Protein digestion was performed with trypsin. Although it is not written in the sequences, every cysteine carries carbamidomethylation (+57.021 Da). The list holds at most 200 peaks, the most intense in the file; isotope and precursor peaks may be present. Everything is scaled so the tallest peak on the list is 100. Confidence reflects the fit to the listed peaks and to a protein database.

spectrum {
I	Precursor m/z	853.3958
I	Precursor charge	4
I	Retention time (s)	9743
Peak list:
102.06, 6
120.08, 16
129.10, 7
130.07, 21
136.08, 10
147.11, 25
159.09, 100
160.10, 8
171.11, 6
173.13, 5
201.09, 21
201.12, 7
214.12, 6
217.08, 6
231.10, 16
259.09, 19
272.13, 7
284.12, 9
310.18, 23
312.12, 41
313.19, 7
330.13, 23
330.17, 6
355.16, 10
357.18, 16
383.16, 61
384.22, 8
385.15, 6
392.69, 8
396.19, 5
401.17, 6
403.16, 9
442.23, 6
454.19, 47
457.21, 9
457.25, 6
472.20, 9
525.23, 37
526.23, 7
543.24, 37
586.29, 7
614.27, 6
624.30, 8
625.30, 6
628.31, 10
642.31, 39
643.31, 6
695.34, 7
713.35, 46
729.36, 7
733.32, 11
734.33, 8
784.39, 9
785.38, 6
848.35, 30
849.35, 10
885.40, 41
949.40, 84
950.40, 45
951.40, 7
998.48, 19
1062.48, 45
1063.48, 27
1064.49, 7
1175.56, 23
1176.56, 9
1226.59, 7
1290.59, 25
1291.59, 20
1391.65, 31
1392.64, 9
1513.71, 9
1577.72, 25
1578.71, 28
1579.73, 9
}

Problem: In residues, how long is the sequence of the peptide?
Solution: Residues: 31.

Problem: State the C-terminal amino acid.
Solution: The residue is lysine (K).

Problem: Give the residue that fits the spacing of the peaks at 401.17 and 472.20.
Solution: The gap is 71.03, which matches alanine (A), residue mass 71.04.

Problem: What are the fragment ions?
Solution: y_1 +K (147.11); y_2 +Y (310.18); y_3 +F (457.25); y_4 +E (586.29); y_5 +M[+15.9949] (733.32); y_6 +D (848.35); y_7 +T (949.40); y_8 +L (1062.48); y_9 +L (1175.56); y_10 +D (1290.59); y_11 +T (1391.65); y_12 +W (1577.72); b_2 +EE (259.09); b_3 +A (330.13); b_4 +A (401.17); b_5 +A (472.20); b_6 +A (543.24); b_7 +V (642.31); b_8 +A (713.35); b_9 +A (784.39); y_1-18 (129.10); y_7-64 (885.40); y_8-64 (998.48); y_10-64 (1226.59); b_3-18 (312.12); b_4-18 (383.16); b_5-18 (454.19); b_6-18 (525.23); b_7-18 (624.30); b_8-18 (695.34); a_1 (102.06); a_2 (231.10); int(AV) (171.11); int(TV-28) (173.13); int(EA) (201.09); int(TV) (201.12); int(AAA) (214.12); int(ES) (217.08); int(EAA) (272.13); int(AAAV) (313.19); int(TDL) (330.17); int(WTD-18) (385.15); int(WTD) (403.16); imm F (120.08); imm Y (136.08); imm W (159.09); imm W iso1 (160.10); b_6-18 iso1 (526.23); b_7-18 iso1 (625.30); b_7 iso1 (643.31); y_5 iso1 (734.33); y_6 iso1 (849.35); y_7 iso1 (950.40); y_7 iso2 (951.40); y_8 iso1 (1063.48); y_8 iso2 (1064.49); y_9 iso1 (1176.56); y_10 iso1 (1291.59); y_11 iso1 (1392.64); y_12 iso1 (1578.71)

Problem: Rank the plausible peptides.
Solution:
  EEAAAAVAAESSTGTWTTVWTDLLTDM[+15.9949]EFYK	near certain

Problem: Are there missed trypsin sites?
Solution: Count: 0.

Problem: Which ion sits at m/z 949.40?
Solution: m/z 949.40 is assigned as y_7, that is, the last 7 residues (TDMEFYK), charge 1+.

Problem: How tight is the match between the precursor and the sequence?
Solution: The deviation from the calculated m/z of 853.3960 is -0.2 ppm.